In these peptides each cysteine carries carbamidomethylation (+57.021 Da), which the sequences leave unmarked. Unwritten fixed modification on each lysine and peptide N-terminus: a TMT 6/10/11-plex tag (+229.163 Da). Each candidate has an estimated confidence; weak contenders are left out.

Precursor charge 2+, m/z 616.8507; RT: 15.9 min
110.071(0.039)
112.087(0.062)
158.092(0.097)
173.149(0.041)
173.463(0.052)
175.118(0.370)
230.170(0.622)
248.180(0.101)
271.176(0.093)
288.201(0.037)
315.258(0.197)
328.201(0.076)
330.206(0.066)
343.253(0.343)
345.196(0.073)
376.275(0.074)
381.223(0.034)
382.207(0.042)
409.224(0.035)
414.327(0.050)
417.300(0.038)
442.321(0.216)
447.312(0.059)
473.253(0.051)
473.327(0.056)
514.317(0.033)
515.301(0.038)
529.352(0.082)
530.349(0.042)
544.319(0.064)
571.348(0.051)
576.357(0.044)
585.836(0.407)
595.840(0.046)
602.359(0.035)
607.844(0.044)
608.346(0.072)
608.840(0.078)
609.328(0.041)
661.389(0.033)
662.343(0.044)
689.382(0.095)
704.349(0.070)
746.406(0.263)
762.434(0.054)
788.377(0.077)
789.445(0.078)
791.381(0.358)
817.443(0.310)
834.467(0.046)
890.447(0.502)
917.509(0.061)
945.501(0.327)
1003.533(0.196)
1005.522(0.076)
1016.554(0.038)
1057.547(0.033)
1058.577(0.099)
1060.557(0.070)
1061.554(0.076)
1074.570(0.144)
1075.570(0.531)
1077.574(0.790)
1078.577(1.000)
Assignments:
- imm R-17, 112.087
- y1-17, 158.092
- y1, 175.118
- tag ion, 230.170
- y2-17, 271.176
- y2, 288.201
- a1, 315.258
- b1, 343.253
- a2, 414.327
- b2, 442.321
- b3, 529.352
- y5, 544.319
- prec-18(2+), 607.844
- a4, 661.389
- b4, 689.382
- y6, 704.349
- b5, 746.406
- a6, 789.445
- y7, 791.381
- b6, 817.443
- y8, 890.447
- a7, 917.509
- b7, 945.501
- b8, 1058.577
Matches:
1) LVSCGAQLR (near certain)
Modified residues: only the fixed ones | Elemental formula: C49[13C]4H94N15[15N]O15S | Calculated mass: 1231.6910 Da | Mass error: -3.4 ppm | Organism: Chaetomium thermophilum

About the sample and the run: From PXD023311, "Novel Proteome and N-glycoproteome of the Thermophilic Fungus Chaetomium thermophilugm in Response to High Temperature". Biological source: Thermochaetoides thermophila. Sample details: strain: CGMCC 3.17990; material: mycelium; medium: CCM medium; time: 3 days growth; temperature: 30, 50 and 55 °C mixed in one TMT set; fraction: 8. The protease used was trypsin. For these measurements the instrument was Q Exactive Plus and fragmentation was done by HCD.